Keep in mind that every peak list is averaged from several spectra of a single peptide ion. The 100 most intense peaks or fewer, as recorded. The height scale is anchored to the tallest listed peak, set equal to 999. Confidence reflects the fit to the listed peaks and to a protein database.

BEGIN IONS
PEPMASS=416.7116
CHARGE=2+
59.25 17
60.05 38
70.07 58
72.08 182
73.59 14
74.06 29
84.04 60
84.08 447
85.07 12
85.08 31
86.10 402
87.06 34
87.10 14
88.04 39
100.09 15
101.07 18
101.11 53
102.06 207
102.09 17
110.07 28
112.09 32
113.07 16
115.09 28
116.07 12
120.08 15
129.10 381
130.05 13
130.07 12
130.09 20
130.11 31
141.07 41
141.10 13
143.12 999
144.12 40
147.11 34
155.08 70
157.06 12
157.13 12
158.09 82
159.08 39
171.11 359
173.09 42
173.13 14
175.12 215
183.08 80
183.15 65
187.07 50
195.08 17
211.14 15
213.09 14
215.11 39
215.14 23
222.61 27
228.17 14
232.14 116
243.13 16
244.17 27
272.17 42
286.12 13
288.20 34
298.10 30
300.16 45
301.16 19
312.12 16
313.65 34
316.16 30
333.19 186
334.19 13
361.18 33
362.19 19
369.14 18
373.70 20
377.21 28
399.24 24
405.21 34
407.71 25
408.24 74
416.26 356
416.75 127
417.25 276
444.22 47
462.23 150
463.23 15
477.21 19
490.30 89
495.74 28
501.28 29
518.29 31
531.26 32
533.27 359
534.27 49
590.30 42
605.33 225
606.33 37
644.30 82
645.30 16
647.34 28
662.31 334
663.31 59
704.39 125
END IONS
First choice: GLEAETGR 0.99
PTMs: none
Monoisotopic mass: 831.4086 Da
Explained intensity: 52%
Taxon: Escherichia coli
Fragment ions: 74.06 (Imm-T) | 84.04 (Imm-E-H2O) | 86.10 (Imm-L/I) | 87.10 (Imm-L/I M+1) | 102.06 (Imm-E) | 112.09 (Imm-R-NH3) | 141.07 (internal TG-H2O) | 143.12 (a2) | 144.12 (a2 M+1) | 158.09 (y1-NH3) | 159.08 (internal TG) | 171.11 (b2) | 175.12 (y1) | 215.11 (y2-NH3) | 215.14 (internal LE-CO) | 222.61 (y4-H2O^2) | 232.14 (y2) | 243.13 (internal LE) | 300.16 (b3) | 301.16 (b3 M+1) | 316.16 (y3-NH3) | 333.19 (y3) | 334.19 (y3 M+1) | 407.71 (p-H2O^2) | 444.22 (y4-H2O) | 462.23 (y4) | 463.23 (y4 M+1) | 533.27 (y5) | 534.27 (y5 M+1) | 644.30 (y6-H2O) | 645.30 (y6-H2O M+1) | 662.31 (y6) | 663.31 (y6 M+1)

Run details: The sample was sourced from Escherichia coli. Fragmentation: HCD.